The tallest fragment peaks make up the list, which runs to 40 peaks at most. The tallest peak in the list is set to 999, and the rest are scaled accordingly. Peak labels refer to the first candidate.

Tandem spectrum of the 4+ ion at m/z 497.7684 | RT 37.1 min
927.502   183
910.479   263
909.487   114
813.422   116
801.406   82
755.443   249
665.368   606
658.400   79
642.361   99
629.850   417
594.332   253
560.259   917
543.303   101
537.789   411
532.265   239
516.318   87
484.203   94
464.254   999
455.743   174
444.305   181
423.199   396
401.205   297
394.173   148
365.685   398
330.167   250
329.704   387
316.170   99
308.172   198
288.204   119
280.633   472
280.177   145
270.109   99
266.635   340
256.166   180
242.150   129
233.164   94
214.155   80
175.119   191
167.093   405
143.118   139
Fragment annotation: 175.119 (y1) | 288.204 (y2) | 444.305 (y3) | 658.400 (y5) | 329.704 (y5^2+) | 927.502 (y8) | 464.254 (y8^2+) | 537.789 (y9^2+) | 594.332 (y10^2+) | 629.850 (y11^2+) | 665.368 (y12^2+) | 308.172 (b2) | 423.199 (b3) | 560.259 (b4) | 280.633 (b4^2+) | 330.167 (b5^2+) | 365.685 (b6^2+) | 801.406 (b7) | 401.205 (b7^2+) | 813.422 (y7-17) | 909.487 (y8-18) | 910.479 (y8-17) | 455.743 (y8-17^2+) | 167.093 (a1) | 280.177 (a2) | 532.265 (a4) | 242.150 (internal-VAA) | 256.166 (internal-AAL) | 270.109 (internal-PGD) | 484.203 (internal-PGDVD)
Match: [Carbamidomethyl]-HLDHVAALFPGDVDRLR
Confidence: 60%
Other possibilities: H[Carbamidomethyl]LDHVAALFPGDVDRLR (10%)
Positional isomers that this scan does not fully resolve.

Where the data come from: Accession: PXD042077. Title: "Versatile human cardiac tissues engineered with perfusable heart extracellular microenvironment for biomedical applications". The material is from Sus scrofa domesticus. The sample: material: decellularized heart extracellular matrix hydrogel. The peptides result from digestion with trypsin. The instrument in this experiment was Q Exactive HF; ions were fragmented by HCD.